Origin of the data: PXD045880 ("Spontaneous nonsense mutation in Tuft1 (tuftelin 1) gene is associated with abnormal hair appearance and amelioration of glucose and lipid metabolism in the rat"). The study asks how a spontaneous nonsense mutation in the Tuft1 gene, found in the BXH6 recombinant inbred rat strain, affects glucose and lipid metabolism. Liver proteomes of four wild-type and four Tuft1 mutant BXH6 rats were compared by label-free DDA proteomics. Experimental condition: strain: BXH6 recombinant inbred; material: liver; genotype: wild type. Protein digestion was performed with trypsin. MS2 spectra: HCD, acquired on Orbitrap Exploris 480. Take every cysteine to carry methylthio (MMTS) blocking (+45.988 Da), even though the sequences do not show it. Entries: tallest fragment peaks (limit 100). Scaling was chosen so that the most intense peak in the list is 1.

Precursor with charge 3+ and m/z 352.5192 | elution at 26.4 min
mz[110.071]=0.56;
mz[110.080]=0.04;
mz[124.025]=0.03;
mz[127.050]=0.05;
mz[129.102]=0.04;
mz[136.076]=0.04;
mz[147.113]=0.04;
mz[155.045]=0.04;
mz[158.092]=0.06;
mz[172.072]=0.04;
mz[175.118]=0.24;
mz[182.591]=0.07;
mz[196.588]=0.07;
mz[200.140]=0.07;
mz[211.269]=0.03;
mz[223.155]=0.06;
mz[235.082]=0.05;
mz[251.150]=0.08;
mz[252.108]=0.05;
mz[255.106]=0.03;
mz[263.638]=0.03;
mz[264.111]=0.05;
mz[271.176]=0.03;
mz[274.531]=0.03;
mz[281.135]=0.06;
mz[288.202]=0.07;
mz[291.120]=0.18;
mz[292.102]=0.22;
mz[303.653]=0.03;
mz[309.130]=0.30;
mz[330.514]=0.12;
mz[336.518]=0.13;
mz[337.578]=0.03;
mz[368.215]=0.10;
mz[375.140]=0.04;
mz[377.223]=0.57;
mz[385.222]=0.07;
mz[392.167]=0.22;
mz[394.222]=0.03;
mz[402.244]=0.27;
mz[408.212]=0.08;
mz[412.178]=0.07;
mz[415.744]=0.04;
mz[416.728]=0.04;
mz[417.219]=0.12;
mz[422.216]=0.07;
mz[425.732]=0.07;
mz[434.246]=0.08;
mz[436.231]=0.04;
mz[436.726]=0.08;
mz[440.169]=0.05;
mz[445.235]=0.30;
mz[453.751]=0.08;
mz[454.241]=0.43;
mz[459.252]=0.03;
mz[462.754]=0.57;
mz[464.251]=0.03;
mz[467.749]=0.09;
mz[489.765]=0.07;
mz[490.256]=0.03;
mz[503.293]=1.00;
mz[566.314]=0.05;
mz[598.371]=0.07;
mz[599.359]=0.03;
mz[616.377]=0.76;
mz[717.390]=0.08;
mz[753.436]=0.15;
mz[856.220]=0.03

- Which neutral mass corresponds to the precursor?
  Mass (neutral) 1054.536 Da, computed as (m/z − 1.00728) × 3.

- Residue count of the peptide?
  9 residues long.

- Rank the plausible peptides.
  1) MGNHLTNLR | firm, 99%

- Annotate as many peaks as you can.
  * 110.071 = immonium H
* 158.092 = y1-NH3
* 172.072 = int(GN)
* 175.118 = y1
* 223.155 = int(HL-CO)
* 251.150 = int(HL)
* 252.108 = int(NH)
* 271.176 = y2-NH3
* 288.202 = y2
* 309.130 = int(GNH)
* 368.215 = y6-H2O^2+
* 377.223 = y6^2+
* 385.222 = y3-NH3
* 402.244 = y3
* 412.178 = a4
* 422.216 = int(GNHL)
* 425.732 = y7-NH3^2+
* 434.246 = y7^2+
* 440.169 = b4
* 453.751 = y8-H2O^2+
* 454.241 = y8-NH3^2+
* 462.754 = y8^2+
* 503.293 = y4
* 598.371 = y5-H2O
* 616.377 = y5
* 753.436 = y6

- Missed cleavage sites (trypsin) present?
  Zero missed sites.

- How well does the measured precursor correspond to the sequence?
  The m/z should be 352.5187 in theory, so the error is +1.5 ppm.

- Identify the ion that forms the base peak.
  The peak at m/z 503.293 is assigned to y4, which represents the last 4 residues (TNLR), charge 1+.